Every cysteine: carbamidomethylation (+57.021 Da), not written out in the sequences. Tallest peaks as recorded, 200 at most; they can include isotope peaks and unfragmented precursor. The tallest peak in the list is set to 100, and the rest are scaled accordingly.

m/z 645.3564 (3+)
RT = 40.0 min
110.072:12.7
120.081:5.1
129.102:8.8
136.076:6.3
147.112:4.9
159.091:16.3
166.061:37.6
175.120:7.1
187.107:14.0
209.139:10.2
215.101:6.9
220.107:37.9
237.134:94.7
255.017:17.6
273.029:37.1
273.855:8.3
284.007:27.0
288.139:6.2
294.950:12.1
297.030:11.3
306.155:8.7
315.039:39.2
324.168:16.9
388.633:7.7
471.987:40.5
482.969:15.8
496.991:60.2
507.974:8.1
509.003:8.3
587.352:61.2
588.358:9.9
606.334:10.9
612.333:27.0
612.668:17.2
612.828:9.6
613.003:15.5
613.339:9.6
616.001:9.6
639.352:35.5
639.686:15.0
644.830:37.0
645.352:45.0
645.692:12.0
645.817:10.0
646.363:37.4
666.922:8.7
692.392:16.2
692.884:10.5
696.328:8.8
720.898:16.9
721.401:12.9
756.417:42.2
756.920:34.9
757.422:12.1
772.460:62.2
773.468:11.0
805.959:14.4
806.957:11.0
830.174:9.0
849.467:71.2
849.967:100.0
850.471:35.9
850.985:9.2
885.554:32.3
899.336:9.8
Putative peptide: VHSVAGPSQWLGKPLTTR - 99%
Molecular formula: C87H140N26O24 | Monoisotopic mass: 1933.0534 Da | Intensity explained: 56% | Taxon: Homo sapiens | Measured neutral mass: 1933.047 Da | Order not fixed by the main ion series: P7-W10, G12-K13, P14-T17
Peak annotations:
| m/z | ion |
|---|---|
| 175.12 | y1 +R |
| 587.35 | y5 |
| 772.46 | y7 +GK |
| 885.55 | y8 +L |
| 692.39 | y12++ |
| 720.90 | y13++ +G |
| 756.42 | y14++ +A |
| 805.96 | y15++ +V |
| 849.47 | y16++ +S |
| 612.33 | y17+++ +H |
| 237.13 | b2 +VH |
| 324.17 | b3 +S |
| 306.16 | b3-H2O |
| 209.14 | a2 |
| 639.35 | p-H2O+++ |
| 187.11 | internal-SV |
| 110.07 | imm H |
| 159.09 | imm W |
| 588.36 | y5 iso1 |
| 612.67 | y17+++ iso1 |
| 613.00 | y17+++ iso2 |
| 613.34 | y17+++ iso3 |
| 639.69 | p-H2O+++ iso1 |
| 721.40 | y13++ iso1 |
| 756.92 | y14++ iso1 |
| 757.42 | y14++ iso2 |
| 773.47 | y7 iso1 |
| 849.97 | y16++ iso1 |
| 850.47 | y16++ iso2 |

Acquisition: The origin of the sample is Homo sapiens. Enzyme used for proteolysis: trypsin. How were the ions fragmented? By HCD.